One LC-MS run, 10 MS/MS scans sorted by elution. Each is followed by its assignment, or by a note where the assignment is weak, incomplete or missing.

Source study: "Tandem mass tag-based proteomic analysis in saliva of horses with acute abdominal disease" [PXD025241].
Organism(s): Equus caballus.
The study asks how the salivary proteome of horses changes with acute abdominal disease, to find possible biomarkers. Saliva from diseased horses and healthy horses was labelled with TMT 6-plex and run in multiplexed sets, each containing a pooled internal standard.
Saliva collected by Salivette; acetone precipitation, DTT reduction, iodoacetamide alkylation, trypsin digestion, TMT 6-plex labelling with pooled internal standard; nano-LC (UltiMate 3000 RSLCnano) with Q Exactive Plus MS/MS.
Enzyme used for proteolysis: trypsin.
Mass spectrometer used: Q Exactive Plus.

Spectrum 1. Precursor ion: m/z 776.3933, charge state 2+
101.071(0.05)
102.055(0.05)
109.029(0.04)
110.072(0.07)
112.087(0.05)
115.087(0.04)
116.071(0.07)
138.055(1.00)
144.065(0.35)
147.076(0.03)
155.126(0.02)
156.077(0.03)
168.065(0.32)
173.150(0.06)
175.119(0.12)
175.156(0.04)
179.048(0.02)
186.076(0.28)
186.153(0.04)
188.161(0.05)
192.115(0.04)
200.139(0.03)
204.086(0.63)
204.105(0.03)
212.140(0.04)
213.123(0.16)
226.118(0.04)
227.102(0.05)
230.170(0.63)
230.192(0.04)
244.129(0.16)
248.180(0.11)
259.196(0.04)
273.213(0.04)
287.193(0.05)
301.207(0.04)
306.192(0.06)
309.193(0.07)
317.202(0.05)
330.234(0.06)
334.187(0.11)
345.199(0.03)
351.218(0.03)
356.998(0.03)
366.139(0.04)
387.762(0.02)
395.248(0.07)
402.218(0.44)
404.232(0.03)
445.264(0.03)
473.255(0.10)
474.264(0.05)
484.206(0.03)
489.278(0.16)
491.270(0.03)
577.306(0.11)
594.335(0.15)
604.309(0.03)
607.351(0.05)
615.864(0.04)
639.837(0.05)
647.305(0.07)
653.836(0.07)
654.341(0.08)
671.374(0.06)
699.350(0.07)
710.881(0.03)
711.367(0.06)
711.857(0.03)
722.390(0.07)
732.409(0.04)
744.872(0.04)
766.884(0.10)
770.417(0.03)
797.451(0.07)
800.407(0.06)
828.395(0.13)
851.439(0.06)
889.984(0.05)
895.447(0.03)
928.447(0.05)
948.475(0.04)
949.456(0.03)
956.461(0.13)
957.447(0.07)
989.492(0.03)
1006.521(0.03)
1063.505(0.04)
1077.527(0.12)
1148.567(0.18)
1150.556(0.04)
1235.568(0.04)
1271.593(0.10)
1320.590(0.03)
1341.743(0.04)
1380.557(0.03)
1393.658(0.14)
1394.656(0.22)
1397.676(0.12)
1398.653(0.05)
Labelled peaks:
mz,ion
175.12,y1
489.28,y4
604.31,y5
1148.57,y10
1235.57,y11
317.20,b1
404.23,b2
491.27,b3
732.41,b5
948.48,b7
1063.51,b8
1150.56,b9
473.26,b3-H2O
101.07,Q immonium
102.06,E immonium
112.09,R-NH3 immonium
230.17,intact tag
Leading candidate: [+229.1629]-SSSLQSEDSQVR
Probability: 70%

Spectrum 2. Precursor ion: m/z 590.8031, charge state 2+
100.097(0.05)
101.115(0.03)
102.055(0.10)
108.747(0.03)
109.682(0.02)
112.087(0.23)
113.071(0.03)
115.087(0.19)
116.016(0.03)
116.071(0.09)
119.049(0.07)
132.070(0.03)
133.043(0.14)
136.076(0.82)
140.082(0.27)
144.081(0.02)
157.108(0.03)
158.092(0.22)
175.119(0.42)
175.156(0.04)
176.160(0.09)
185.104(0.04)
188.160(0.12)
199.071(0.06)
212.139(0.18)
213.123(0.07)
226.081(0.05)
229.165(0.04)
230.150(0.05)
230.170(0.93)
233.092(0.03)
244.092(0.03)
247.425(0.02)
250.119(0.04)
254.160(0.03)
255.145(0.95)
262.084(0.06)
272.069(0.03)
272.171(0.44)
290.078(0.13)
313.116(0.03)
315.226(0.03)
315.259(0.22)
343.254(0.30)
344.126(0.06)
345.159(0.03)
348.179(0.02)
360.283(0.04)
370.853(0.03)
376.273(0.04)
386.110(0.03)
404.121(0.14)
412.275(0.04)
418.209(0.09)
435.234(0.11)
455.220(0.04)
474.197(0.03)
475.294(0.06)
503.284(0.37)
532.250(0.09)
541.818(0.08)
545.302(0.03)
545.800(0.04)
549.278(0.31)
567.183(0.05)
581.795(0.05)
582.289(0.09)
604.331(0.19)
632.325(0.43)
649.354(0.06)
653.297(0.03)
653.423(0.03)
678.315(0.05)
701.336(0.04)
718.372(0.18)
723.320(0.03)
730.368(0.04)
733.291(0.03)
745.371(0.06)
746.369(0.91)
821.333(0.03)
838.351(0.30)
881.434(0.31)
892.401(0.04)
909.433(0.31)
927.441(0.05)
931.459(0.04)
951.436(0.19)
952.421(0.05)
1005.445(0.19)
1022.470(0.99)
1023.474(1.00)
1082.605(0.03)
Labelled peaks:
mz,ion
175.12,y1
272.17,y2
435.23,y3
549.28,y4
678.32,y5
838.35,y6
343.25,b1
503.28,b2
632.33,b3
746.37,b4
909.43,b5
157.11,y1-H2O
158.09,y1-NH3
254.16,y2-H2O
255.15,y2-NH3
418.21,y3-NH3
532.25,y4-NH3
892.40,b5-NH3
315.26,a1
475.29,a2
604.33,a3
718.37,a4
881.43,a5
581.80,parent-H2O²⁺
582.29,parent-NH3²⁺
226.08,int(EN-H2O)
244.09,int(EN)
262.08,int(C[+57.0215]E-CO)
272.07,int(C[+57.0215]E-H2O)
290.08,int(C[+57.0215]E)
386.11,int(C[+57.0215]EN-H2O)
404.12,int(C[+57.0215]EN)
567.18,int(C[+57.0215]ENY)
102.06,E immonium
112.09,R-NH3 immonium
133.04,C(cam) immonium
136.08,Y immonium
230.17,intact tag
Leading candidate: [+229.1629]-LC[+57.0215]ENYPR
Probability: 99%
Theoretical neutral mass: 1179.5909 Da; Explained intensity: 64%; Backbone bonds with an ion: 6 of 6; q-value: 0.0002; Organism: Equus caballus; Order taken from the database: none

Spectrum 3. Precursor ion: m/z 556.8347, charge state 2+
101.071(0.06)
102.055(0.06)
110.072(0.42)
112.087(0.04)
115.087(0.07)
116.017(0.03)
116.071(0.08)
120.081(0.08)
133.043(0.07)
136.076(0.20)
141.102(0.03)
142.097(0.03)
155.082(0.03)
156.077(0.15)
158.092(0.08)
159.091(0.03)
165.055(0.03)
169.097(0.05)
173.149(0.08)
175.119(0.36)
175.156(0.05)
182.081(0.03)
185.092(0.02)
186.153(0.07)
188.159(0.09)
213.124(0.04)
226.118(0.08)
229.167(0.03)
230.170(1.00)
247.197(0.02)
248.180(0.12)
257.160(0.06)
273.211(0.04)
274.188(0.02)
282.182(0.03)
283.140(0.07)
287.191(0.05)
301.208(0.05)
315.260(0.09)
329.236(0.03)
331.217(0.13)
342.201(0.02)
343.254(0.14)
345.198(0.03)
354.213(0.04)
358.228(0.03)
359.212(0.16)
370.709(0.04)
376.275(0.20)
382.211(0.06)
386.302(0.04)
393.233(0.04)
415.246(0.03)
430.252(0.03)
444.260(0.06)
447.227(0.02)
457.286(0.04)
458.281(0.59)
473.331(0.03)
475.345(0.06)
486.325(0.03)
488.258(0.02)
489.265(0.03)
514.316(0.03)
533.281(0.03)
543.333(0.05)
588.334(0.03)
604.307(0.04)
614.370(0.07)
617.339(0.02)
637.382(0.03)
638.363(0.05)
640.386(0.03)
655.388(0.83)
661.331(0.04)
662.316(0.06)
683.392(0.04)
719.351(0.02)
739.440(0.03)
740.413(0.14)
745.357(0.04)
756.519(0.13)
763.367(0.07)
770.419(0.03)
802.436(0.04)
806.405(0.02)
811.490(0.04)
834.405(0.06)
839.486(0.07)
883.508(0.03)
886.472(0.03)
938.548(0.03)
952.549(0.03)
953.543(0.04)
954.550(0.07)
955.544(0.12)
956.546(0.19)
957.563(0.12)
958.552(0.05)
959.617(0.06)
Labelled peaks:
mz,ion
175.12,y1
274.19,y2
655.39,y6
770.42,y7
343.25,b1
458.28,b2
683.39,b4
740.41,b5
839.49,b6
938.55,b7
158.09,y1-NH3
257.16,y2-NH3
638.36,y6-NH3
315.26,a1
811.49,a6
283.14,int(PQG)
382.21,int(PQGV)
101.07,Q immonium
112.09,R-NH3 immonium
230.17,intact tag
Leading candidate: [+229.1629]-LDPQGVVR
Probability: 98%
Theoretical neutral mass: 1111.6552 Da; Explained intensity: 44%; Backbone bonds with an ion: 6 of 7; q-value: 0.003; Organism: Equus caballus; Order taken from the database: P3-Q4

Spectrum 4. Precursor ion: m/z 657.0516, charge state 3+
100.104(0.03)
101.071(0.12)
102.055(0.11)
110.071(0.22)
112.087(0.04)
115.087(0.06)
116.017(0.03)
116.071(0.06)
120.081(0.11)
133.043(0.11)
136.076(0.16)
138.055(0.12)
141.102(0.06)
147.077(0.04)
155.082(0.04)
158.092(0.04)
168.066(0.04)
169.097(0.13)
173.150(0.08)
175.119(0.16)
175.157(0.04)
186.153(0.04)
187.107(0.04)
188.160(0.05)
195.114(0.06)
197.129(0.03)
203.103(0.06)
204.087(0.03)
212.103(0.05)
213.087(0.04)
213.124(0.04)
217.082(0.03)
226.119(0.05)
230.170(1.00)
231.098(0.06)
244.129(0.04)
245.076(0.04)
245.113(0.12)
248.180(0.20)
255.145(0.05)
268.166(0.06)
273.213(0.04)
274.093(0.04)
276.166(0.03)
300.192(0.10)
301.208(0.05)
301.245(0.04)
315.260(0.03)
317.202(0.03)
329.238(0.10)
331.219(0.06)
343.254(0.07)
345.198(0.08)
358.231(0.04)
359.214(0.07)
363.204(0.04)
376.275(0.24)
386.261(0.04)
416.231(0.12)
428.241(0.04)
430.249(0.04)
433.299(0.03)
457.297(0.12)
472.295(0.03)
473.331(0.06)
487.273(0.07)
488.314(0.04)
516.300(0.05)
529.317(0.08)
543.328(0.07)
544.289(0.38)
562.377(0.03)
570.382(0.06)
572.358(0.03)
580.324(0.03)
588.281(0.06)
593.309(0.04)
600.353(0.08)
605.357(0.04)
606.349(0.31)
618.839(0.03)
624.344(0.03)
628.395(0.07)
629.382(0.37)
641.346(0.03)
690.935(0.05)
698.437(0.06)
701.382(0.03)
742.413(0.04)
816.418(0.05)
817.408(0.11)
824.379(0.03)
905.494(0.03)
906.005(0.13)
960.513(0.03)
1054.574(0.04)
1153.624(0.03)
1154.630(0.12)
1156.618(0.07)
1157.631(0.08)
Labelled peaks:
mz,ion
376.28,y1
433.30,y2
690.94,y8²⁺
416.23,b2
588.28,b4
618.84,b7²⁺
358.23,y5-NH3²⁺
101.07,Q immonium
102.06,E immonium
136.08,Y immonium
230.17,intact tag
Leading candidate: [+229.1629]-GEGDK[+229.1629]YQLSVGK[+229.1629] picked at isotope +1
Probability: 35%

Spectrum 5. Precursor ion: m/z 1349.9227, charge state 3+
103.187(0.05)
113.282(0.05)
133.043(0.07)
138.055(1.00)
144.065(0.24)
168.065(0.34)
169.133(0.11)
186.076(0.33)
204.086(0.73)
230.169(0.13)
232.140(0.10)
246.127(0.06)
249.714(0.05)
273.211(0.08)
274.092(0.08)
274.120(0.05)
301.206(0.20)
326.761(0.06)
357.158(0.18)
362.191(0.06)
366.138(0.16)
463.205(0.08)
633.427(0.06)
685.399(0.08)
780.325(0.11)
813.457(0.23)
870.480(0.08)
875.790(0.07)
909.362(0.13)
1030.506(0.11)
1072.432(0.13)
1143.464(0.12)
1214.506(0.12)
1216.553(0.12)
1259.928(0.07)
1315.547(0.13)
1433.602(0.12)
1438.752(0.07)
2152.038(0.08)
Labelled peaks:
mz,ion
232.14,y2
463.21,y4
780.33,y7
909.36,y8
1072.43,y9
1143.46,y10
1214.51,y11
1315.55,y12
301.21,b1
685.40,b5
813.46,b6
870.48,b7
1030.51,b8
1216.55,b10
1433.60,b12
273.21,a1
357.16,int(C[+57.0215]PV)
133.04,C(cam) immonium
230.17,intact tag
Leading candidate: [+229.1629]-APSSLQGC[+57.0215]GEGC[+57.0215]GPQGC[+57.0215]PVC[+57.0215]LAQETAAYESTEAC[+57.0215]GR picked at isotope +3
Probability: 85%
Theoretical neutral mass: 4043.7379 Da; Explained intensity: 38%; Backbone bonds with an ion: 15 of 35; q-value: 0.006; Organism: Equus caballus; Order taken from the database: P2-L5, G9-E10, G11-C12, G13-E24, S30-E32, A33-C34, G35-R36

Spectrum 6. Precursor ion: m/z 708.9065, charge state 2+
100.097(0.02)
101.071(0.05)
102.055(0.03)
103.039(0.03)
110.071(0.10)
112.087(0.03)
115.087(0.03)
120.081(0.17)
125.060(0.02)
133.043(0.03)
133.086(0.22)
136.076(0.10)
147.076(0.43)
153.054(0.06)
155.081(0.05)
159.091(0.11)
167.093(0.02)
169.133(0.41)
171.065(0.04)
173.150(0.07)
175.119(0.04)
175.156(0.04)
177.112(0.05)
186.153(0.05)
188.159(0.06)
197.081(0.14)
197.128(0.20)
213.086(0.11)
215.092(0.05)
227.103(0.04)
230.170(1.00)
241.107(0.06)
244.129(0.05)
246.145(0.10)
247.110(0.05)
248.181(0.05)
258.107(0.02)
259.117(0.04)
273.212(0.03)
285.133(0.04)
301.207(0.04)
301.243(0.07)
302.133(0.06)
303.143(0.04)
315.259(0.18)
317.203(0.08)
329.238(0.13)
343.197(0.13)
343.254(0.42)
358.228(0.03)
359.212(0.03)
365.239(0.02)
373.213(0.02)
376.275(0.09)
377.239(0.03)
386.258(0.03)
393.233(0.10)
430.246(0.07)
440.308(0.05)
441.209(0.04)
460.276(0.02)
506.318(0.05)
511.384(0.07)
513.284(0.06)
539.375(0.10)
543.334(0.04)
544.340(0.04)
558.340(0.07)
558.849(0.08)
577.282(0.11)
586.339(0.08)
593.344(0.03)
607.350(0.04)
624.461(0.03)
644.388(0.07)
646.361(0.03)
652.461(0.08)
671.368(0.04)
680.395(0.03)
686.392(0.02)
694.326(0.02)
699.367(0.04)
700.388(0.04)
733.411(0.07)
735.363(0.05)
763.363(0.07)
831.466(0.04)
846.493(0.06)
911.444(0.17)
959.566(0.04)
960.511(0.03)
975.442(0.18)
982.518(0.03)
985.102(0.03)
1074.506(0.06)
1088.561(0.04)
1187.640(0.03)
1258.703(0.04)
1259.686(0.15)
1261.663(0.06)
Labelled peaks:
mz,ion
302.13,y3
831.47,y7
960.51,y8
1088.56,y9
329.24,b1
586.34,b3
733.41,b4
846.49,b5
959.57,b6
558.34,b7²⁺
441.21,y4-NH3
301.24,a1
700.39,parent-NH3²⁺
101.07,Q immonium
102.06,E immonium
112.09,R-NH3 immonium
120.08,F immonium
230.17,intact tag
Leading candidate: [+229.1629]-VQEFLLRPGE
Probability: 75%

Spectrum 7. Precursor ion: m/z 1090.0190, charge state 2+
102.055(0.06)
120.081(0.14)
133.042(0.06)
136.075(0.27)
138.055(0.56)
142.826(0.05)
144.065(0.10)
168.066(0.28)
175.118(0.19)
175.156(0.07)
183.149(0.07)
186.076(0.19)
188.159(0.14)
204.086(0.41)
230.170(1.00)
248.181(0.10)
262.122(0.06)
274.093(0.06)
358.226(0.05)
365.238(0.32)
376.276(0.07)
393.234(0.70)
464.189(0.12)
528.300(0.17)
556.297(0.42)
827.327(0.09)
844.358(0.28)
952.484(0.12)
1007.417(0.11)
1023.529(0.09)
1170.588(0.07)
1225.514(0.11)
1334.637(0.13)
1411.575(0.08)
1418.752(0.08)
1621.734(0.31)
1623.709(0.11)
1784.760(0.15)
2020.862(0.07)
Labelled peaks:
mz,ion
175.12,y1
464.19,y3
844.36,y7
1007.42,y8
1225.51,y10
1411.58,y12
1621.73,y14
1784.76,y15
393.23,b1
556.30,b2
952.48,b6
1023.53,b7
1170.59,b8
827.33,y7-NH3
365.24,a1
528.30,a2
102.06,E immonium
120.08,F immonium
133.04,C(cam) immonium
136.08,Y immonium
230.17,intact tag
Leading candidate: [+229.1629]-YYPLGEAFYPGPEC[+57.0215]ER picked at isotope +2
Probability: 99%
Theoretical neutral mass: 2176.0138 Da; Explained intensity: 65%; Backbone bonds with an ion: 9 of 15; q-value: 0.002; Organism: Equus caballus; Order taken from the database: P3-L4, G5-E6, P10-E13, C14-E15

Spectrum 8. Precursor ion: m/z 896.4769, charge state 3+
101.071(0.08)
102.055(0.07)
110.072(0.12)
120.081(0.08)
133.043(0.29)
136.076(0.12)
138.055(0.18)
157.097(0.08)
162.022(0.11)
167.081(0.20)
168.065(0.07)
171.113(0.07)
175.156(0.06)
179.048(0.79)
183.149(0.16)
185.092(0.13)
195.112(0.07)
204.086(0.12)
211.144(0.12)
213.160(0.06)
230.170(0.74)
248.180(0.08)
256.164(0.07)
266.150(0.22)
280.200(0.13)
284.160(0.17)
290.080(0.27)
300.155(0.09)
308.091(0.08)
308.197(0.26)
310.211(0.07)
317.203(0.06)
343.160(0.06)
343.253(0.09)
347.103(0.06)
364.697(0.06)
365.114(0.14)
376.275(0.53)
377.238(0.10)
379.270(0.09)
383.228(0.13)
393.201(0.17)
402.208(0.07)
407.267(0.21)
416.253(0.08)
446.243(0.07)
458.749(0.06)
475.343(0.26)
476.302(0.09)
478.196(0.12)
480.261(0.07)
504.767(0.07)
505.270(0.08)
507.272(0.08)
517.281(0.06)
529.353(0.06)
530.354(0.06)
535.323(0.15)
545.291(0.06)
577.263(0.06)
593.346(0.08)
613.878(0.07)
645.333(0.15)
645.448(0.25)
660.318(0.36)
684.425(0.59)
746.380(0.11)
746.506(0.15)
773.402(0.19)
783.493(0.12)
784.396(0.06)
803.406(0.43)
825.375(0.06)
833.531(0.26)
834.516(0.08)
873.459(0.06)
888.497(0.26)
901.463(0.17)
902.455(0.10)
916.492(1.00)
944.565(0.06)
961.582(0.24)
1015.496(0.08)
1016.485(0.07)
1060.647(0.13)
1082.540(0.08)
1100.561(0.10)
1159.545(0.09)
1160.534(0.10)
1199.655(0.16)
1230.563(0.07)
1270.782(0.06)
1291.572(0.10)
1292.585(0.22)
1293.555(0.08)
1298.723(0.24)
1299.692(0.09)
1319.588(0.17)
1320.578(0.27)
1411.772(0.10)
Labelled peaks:
mz,ion
376.28,y1
475.34,y2
645.45,y4
746.51,y5
833.53,y6
961.58,y7
1060.65,y8
1270.78,y10
684.43,y11²⁺
416.25,b1
545.29,b2
660.32,b3
773.40,b4
901.46,b5
1016.49,b6
1160.53,b8
1320.58,b9
944.57,y7-NH3
308.20,int(PPL)
310.21,int(PLV)
407.27,int(PPLV)
535.32,int(PPLVQ)
101.07,Q immonium
102.06,E immonium
133.04,C(cam) immonium
230.17,intact tag
Leading candidate: [+229.1629]-WEDIQN[+0.9840]SGC[+57.0215]PPLVQSTGLVK[+229.1629]
Probability: 90%
Theoretical neutral mass: 2686.4042 Da; Explained intensity: 37%; Backbone bonds with an ion: 16 of 19; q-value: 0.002; Organism: Equus caballus; Order taken from the database: S7-G8, P11-L12, G17-L18

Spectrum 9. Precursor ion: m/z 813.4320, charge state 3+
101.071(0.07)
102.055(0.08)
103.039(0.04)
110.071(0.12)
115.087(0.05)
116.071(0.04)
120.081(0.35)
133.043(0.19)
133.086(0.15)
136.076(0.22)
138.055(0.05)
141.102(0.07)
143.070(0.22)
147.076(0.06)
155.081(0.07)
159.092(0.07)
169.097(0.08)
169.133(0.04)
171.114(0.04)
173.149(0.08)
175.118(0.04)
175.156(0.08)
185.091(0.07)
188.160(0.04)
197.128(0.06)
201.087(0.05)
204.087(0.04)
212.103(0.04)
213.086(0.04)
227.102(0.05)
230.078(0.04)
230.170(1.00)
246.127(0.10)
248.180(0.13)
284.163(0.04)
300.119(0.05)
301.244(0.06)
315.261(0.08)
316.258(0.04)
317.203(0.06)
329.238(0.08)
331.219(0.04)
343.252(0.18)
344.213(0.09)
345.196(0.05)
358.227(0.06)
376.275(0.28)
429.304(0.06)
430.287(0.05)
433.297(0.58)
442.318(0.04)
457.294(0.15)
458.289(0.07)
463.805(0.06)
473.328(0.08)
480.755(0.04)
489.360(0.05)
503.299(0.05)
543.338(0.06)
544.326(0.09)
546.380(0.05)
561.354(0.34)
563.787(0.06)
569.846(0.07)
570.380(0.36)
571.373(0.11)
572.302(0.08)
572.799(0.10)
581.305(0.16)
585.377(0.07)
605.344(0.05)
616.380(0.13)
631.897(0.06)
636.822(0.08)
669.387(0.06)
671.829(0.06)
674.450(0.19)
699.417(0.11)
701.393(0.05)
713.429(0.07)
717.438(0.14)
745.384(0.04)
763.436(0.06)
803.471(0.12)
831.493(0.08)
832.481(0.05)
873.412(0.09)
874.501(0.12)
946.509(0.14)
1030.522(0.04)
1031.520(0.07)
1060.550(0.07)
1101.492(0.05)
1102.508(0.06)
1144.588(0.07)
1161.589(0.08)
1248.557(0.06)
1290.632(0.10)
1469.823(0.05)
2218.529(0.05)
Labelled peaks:
mz,ion
376.28,y1
433.30,y2
561.35,y3
674.45,y4
803.47,y5
874.50,y6
344.21,b1
457.29,b2
570.38,b3
717.44,b4
831.49,b5
946.51,b6
1060.55,b7
1161.59,b8
1290.63,b9
544.33,y3-NH3
1144.59,b8-NH3
429.30,a2
101.07,Q immonium
102.06,E immonium
120.08,F immonium
133.04,C(cam) immonium
230.17,intact tag
Leading candidate: [+229.1629]-NLLFNDNTEC[+57.0215]LAELQGK[+229.1629] picked at isotope +1
Probability: 99%
Theoretical neutral mass: 2436.2725 Da; Explained intensity: 47%; Backbone bonds with an ion: 15 of 16; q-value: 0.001; Organism: Equus caballus; Order taken from the database: C10-L11

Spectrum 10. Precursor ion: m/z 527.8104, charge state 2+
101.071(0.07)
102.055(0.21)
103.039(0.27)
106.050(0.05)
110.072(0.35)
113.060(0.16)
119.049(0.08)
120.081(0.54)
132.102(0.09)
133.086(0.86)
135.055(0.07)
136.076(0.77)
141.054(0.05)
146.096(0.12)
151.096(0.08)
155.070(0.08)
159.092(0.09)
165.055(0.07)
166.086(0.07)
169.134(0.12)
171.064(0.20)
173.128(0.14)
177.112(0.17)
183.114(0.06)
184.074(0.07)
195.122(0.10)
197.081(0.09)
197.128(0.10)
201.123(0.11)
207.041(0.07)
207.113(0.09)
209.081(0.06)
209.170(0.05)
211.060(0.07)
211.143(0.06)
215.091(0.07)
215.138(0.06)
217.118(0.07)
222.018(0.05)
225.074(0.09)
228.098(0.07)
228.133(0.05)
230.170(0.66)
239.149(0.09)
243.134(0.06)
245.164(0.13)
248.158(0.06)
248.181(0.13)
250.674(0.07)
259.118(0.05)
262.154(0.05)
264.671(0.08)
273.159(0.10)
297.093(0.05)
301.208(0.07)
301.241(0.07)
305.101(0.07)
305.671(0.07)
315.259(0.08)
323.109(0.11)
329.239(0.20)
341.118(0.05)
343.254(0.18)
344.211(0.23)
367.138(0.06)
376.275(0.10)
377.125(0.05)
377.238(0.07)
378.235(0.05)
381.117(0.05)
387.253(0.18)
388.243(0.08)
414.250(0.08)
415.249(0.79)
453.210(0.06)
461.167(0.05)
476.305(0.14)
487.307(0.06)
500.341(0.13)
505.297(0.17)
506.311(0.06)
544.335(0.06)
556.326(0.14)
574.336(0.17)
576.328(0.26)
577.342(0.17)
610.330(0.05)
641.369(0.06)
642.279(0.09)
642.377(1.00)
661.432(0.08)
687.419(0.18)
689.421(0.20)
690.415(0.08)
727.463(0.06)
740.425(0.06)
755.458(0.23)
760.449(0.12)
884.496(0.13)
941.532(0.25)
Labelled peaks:
mz,ion
132.10,y1
377.24,b1
505.30,b2
576.33,b3
689.42,b4
760.45,b5
101.07,Q immonium
120.08,F immonium
136.08,Y immonium
230.17,intact tag
Leading candidate: [+229.1629]-FQAIAYL
Probability: 65%